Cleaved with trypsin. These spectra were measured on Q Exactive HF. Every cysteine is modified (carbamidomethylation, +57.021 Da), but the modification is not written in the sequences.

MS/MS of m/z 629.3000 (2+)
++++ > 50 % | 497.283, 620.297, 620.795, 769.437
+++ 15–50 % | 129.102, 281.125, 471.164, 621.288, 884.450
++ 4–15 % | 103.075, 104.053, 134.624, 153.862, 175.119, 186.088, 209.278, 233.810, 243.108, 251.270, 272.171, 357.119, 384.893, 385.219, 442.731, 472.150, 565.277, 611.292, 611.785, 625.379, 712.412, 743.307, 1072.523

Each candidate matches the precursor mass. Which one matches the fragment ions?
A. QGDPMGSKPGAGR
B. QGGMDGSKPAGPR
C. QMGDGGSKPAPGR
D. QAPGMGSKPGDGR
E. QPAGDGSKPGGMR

B, sequence QGGMDGSKPAGPR. A count of matched b and y ions gives 4 for A, 13 for B, 7 for C, 2 for D and 2 for E.

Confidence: 0.90
Peak annotations: 497.283 y5, 620.795 precursor-17^2, 620.297 precursor-18^2, 769.437 y8, 884.450 y9, 471.164 b5-18, 625.379 y6, 472.150 b5-17, 243.108 b3, 565.277 y12^2, 186.088 b2, 442.731 y9^2, 272.171 y2, 1072.523 y11, 357.119 b4-17, 104.053 immonium M, 385.219 y8^2, 175.119 y1, 712.412 y7, 743.307 b8-18